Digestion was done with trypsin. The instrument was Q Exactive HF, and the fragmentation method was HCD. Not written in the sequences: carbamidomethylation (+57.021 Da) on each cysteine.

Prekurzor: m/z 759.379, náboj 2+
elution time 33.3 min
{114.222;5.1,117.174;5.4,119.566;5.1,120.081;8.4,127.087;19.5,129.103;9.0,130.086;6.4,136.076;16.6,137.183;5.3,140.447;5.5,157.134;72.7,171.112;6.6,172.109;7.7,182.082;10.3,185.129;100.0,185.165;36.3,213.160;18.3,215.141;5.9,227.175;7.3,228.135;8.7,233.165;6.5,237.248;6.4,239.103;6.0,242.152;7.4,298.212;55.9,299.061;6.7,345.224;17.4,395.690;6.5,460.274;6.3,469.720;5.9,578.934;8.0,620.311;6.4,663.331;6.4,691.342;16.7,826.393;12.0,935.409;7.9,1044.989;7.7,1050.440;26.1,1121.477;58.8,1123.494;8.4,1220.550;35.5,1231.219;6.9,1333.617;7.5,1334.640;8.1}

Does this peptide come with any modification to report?
Negative.

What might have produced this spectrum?
AIIVADEDACAELK 0.99

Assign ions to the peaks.
185.129 b2; 157.134 a2; 1121.477 y10; 298.212 b3; 185.165 IV-CO internal; 1220.550 y11; 1050.440 y9; 213.160 IV internal; 691.342 y6; 129.103 y1-H2O; 935.409 y8; 1333.617 y12; 227.175 II internal; 171.112 VA internal; 130.086 y1-NH3; 620.311 y5; 460.274 y4

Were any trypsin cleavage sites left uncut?
No missed cleavages.

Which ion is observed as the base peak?
The signal at m/z 185.129 corresponds to b2, namely the first 2 residues (AI), charge 1+.

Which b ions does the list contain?
b2 and b3.

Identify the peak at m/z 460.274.
Assignment for m/z 460.274: y4, i.e. the last 4 residues (AELK), charge 1+.